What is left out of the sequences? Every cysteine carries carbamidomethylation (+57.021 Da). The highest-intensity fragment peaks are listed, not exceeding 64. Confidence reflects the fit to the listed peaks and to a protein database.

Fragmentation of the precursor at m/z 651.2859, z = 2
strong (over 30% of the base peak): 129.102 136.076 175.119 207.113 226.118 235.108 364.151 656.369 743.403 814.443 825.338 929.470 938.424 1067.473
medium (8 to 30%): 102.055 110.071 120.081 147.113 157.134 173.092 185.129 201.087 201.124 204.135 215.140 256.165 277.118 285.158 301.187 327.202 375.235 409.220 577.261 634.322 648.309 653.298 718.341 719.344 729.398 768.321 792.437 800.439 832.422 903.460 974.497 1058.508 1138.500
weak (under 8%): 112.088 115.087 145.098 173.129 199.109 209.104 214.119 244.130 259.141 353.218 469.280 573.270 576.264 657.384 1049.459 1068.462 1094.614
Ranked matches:
- YAELGDEDAYR, almost certain
Molecular formula: C56H80N14O22 | Theoretical neutral mass: 1300.5572 Da | Source protein: DUF2378 family protein (MXAN_6022, Q1CZL6) | Protein's organism: Myxococcus xanthus | Neutral mass: 1300.557 Da
Assignments: 136.076 immonium Y, 207.113 a2, 235.108 b2, 825.338 y7, 175.119 y1, 938.424 y8, 364.151 b3, 1067.473 y9, 409.220 y3, 201.087 AE internal, 653.298 y5, 102.055 immonium E, 1138.500 y10, 768.321 y6, 173.092 AE-28 internal, 1049.459 y9-18, 112.088 immonium R-17

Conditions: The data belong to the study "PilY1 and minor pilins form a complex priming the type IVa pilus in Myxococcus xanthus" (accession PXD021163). The origin of the sample is Myxococcus xanthus DK 1622. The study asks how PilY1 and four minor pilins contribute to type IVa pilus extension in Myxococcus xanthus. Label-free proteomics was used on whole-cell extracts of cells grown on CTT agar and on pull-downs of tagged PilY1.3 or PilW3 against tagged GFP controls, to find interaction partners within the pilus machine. Conditions of this sample: strain: DK1622 derivative. Digestion was done with trypsin. MS/MS acquired on Q Exactive.